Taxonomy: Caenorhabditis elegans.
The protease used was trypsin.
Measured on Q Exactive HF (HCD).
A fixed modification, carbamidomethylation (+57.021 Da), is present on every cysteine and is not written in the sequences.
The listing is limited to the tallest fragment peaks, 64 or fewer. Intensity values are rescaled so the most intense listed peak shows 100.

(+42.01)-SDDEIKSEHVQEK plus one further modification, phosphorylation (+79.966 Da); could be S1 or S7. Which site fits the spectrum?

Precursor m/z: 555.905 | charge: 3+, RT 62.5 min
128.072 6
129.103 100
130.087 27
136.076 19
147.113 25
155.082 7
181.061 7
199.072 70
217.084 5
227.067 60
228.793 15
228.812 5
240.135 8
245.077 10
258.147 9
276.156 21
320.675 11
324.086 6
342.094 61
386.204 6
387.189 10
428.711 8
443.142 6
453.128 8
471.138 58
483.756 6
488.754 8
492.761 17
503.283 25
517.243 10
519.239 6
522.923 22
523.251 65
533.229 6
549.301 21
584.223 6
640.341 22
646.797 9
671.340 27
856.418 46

The site turns out to be S1: (+42.01)-S(+79.97)DDEIKSEHVQEK. The evidence from y9^2+ at 549.301, y11^2+ at 671.340 and y7 at 856.418 fits S1 and not S7.

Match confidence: 99%
Assignments: y1 at 147.113, y2 at 276.156, y4 at 503.283, y5 at 640.341, y5^2+ at 320.675, y7 at 856.418, y7^2+ at 428.711, y8^2+ at 492.761, y9^2+ at 549.301, y11^2+ at 671.340, y1-18 at 129.103, y1-17 at 130.087, y2-18 at 258.147, y3-18 at 386.204, y3-17 at 387.189, y8-18^2+ at 483.756, b2-98 at 227.067, b3-98 at 342.094, b4-98 at 471.138, b5-98 at 584.223, b9-98^2+ at 533.229, b11-98^2+ at 646.797, parent-98^3+ at 523.251, int(SE-18) at 199.072, int(SE) at 217.084, int(DE) at 245.077